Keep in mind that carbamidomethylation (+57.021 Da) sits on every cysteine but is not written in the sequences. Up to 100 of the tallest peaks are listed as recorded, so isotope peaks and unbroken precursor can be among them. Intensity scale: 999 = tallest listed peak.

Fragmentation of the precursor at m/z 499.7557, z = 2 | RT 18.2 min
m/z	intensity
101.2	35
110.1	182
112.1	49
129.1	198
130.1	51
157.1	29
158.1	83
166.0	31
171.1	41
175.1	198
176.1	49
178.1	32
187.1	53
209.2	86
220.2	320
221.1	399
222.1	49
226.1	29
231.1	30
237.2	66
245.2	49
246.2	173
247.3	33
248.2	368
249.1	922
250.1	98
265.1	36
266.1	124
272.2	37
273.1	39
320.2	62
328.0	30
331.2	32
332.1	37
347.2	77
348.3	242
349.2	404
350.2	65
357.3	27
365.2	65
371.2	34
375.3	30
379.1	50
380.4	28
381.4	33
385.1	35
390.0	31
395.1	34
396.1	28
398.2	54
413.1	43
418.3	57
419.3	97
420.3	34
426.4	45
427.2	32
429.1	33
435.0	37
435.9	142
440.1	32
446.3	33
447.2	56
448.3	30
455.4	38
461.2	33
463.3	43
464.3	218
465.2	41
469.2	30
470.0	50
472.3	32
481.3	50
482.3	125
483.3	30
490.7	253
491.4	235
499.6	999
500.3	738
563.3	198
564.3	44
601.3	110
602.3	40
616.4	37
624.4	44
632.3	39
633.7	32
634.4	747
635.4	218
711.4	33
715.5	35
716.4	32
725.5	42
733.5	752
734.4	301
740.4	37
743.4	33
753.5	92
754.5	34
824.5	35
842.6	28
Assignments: 175.1 is y1 +R | 349.2 is y3 +SS | 464.3 is y4 +D | 563.3 is y5 +V | 634.4 is y6 +A | 733.5 is y7 +V | 435.9 is y8++ +H | 266.1 is b2 +QH | 365.2 is b3 +V | 824.5 is b8 | 158.1 is y1-NH3 | 245.2 is y2-NH3 | 331.2 is y3-H2O | 332.1 is y3-NH3 | 446.3 is y4-H2O | 447.2 is y4-NH3 | 616.4 is y6-H2O | 248.2 is b2-H2O | 249.1 is b2-NH3 | 347.2 is b3-H2O | 348.3 is b3-NH3 | 418.3 is b4-H2O | 419.3 is b4-NH3 | 101.2 is a1 | 490.7 is precursor-H2O++ | 110.1 is H immonium | 350.2 is y3 isotope | 420.3 is b4-NH3 isotope | 465.2 is y4 isotope | 564.3 is y5 isotope | 635.4 is y6 isotope | 734.4 is y7 isotope
Best hit: QHVAVDSSR
Estimated confidence: 99%
Next best: none
Modified residues: none
Elemental formula: C40H67N15O15
Share of listed intensity explained: 52%
Protein match: Uncharacterized protein (Tb07.22O10.840, Q57XL0)
Protein positions: 405-413
Species: Trypanosoma brucei
Observed mass: 997.497 Da
Order not shown by the fragments: none

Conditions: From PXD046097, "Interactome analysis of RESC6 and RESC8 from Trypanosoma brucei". Species: Trypanosoma brucei. Sample details: strain: procyclic form 29-13; material: mitochondrial extract; extract: streptavidin pulldown of biotinylated proteins; genotype: RESC8-TurboID, RESC14 RNAi. The peptides come from proteins digested with trypsin. Fragmentation was carried out by HCD, with Orbitrap Fusion Lumos as the instrument. Low-resolution MS/MS; allow 0.5 m/z on fragment masses.